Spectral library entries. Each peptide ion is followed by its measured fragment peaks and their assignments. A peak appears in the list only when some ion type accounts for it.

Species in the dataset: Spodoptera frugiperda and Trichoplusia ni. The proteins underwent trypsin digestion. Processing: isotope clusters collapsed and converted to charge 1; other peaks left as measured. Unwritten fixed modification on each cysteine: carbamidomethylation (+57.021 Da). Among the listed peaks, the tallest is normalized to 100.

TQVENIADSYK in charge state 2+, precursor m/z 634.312
129.102 20.9 y1-H2O
130.086 9.8 y1-NH3
136.076 16.5 immonium Y
147.113 20.8 y1
200.139 8.4 int(QV-CO)
201.123 5.7 int(VE-CO)
202.118 6.3 a2
212.103 10.3 b2-H2O
213.087 5.3 b2-NH3
226.082 2.7 int(EN-H2O)
228.134 6.1 int(QV)
229.118 5.4 int(VE)
230.113 100.0 b2
244.092 7.2 int(EN)
274.102 3.9 int(ADS)
310.173 12.9 y2
329.182 7.8 b3
339.166 4.4 int(QVE-H2O)
343.160 10.9 int(VEN)
357.176 3.4 int(QVE)
397.208 23.5 y3
414.196 3.2 int(NIAD)
456.246 3.0 int(VENI)
512.235 15.3 y4
565.262 3.0 y5-H2O
583.271 25.1 y5
696.356 8.3 y6
793.371 3.1 y7-NH3
810.398 15.3 y7
921.427 6.8 y8-H2O
939.439 22.3 y8
1038.508 30.5 y9
1148.555 3.8 y10-H2O
1149.540 2.9 y10-NH3
Match confidence: very strong

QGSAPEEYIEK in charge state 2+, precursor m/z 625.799
129.102 30.0 y1-H2O
130.086 21.0 y1-NH3
136.076 40.7 immonium Y
147.113 30.0 y1
158.093 7.6 a2
168.077 13.0 b2-H2O
169.061 8.8 b2-NH3
186.088 14.2 b2
199.108 9.3 int(PE-CO)
227.102 20.5 int(PE)
255.109 12.4 b3-H2O
256.093 20.4 b3-NH3
258.145 24.5 y2-H2O
273.119 8.9 b3
276.155 20.4 y2
326.145 14.2 b4-H2O
356.145 29.6 int(PEE)
389.240 11.5 y3
519.209 28.4 int(PEEY)
552.308 13.2 y4
632.293 10.8 int(PEEYI)
681.280 13.2 b7-H2O
761.338 5.3 int(PEEYIE)
810.389 15.1 y6
844.347 20.9 b8-H2O
907.441 100.0 y7
957.430 7.4 b9-H2O
978.479 6.9 y8
1065.507 6.5 y9
1086.476 6.2 b10-H2O
1122.529 6.1 y10
Match confidence: very strong

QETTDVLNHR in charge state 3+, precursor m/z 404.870
110.071 28.1 immonium H
175.119 58.4 y1
230.113 7.7 a2
240.098 14.8 b2-H2O
241.081 15.0 b2-NH3
295.150 8.1 y2-NH3
300.119 9.7 int(TTD-H2O)
312.179 40.5 y2
318.129 9.4 int(TTD)
409.196 39.5 y3-NH3
426.221 79.3 y3
522.280 19.3 y4-NH3
539.305 100.0 y4
557.219 67.5 b5-H2O
638.371 53.9 y5
736.378 8.8 y6-NH3
753.399 45.3 y6
Match confidence: very strong

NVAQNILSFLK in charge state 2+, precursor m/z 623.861
120.081 8.6 immonium F
129.102 7.6 y1-H2O
130.086 6.1 y1-NH3
147.113 11.1 y1
186.124 100.0 a2
197.092 2.9 b2-NH3
200.103 8.3 int(AQ)
200.139 3.5 int(NI-CO)
201.124 4.9 int(LS)
214.119 31.6 b2
228.134 4.2 int(NI)
235.108 2.8 int(SF)
242.187 1.6 y2-H2O
243.109 3.8 int(QN)
260.197 8.0 y2
267.147 2.0 b3-H2O
268.129 4.1 b3-NH3
285.156 9.1 b3
314.146 9.6 int(AQN)
330.181 3.8 int(LSF-H2O)
341.219 2.8 int(NIL)
348.192 4.1 int(LSF)
356.194 3.5 int(QNI)
407.266 7.4 y3
427.230 5.1 int(AQNI)
428.250 1.3 int(NILS)
461.276 1.3 int(ILSF)
494.297 20.0 y4
607.381 15.2 y5
640.342 1.4 b6
720.465 6.2 y6
834.509 11.8 y7
944.558 3.9 y8-H2O
945.541 6.4 y8-NH3
962.568 6.2 y8
1033.604 24.7 y9
Match confidence: very strong

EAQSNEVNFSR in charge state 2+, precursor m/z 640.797
120.081 20.4 immonium F
158.092 7.0 y1-NH3
173.092 29.4 a2
175.119 39.0 y1
183.076 36.9 b2-H2O
198.087 8.5 int(QS-H2O)
200.103 23.4 int(AQ)
201.087 8.4 b2
202.082 7.4 int(SN)
214.118 14.2 int(VN)
216.098 8.6 int(QS)
226.082 6.0 int(NE-H2O)
244.093 15.4 int(NE)
245.124 6.8 y2-NH3
262.151 26.5 y2
311.134 43.6 b3-H2O
313.113 8.3 int(SNE-H2O)
329.146 6.4 b3
331.123 8.8 int(SNE)
343.161 10.7 int(NEV)
398.168 6.5 b4-H2O
409.219 24.5 y3
506.237 12.0 y4-NH3
523.262 67.8 y4
622.330 57.6 y5
733.356 14.3 y6-H2O
751.372 39.4 y6
848.387 9.3 y7-NH3
865.415 43.4 y7
935.426 15.1 y8-NH3
952.447 100.0 y8
1062.497 23.5 y9-H2O
1063.482 12.0 y9-NH3
1080.507 12.9 y9
Match confidence: very strong